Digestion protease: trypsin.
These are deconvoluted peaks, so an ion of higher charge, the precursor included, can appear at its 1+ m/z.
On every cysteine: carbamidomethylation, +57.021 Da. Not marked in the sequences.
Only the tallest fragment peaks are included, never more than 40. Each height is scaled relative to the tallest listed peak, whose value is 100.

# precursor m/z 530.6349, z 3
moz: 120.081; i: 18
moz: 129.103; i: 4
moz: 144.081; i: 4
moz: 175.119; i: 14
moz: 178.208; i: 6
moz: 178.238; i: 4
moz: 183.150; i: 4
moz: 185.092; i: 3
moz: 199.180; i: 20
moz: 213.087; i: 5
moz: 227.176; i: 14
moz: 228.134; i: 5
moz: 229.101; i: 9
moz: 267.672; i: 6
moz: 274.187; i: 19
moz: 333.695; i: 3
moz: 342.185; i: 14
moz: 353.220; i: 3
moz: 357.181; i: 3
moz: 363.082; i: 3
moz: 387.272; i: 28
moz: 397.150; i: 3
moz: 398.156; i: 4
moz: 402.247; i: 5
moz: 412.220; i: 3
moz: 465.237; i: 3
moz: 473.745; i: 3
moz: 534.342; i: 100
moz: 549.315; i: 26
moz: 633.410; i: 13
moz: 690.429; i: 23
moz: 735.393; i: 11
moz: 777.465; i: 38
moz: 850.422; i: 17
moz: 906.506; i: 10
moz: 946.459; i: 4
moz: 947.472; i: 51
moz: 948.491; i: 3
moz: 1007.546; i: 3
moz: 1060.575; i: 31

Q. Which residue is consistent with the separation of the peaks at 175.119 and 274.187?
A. Subtraction gives 99.068, which matches the residue mass of valine (V) (99.068).

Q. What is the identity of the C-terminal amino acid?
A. R (arginine).

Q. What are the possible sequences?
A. {"LLLNETESGVFLVR": "confident"}

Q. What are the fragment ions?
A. 120.081 [immonium F], 175.119 [y1], 199.180 [a2], 227.176 [b2], 228.134 [int LN], 267.672 [y4(2+)], 274.187 [y2], 387.272 [y3], 534.342 [y4], 633.410 [y5], 690.429 [y6], 777.465 [y7], 906.506 [y8], 1007.546 [y9]

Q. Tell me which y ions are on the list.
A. y1, y2, y3, y4, y5, y6, y7, y8 and y9.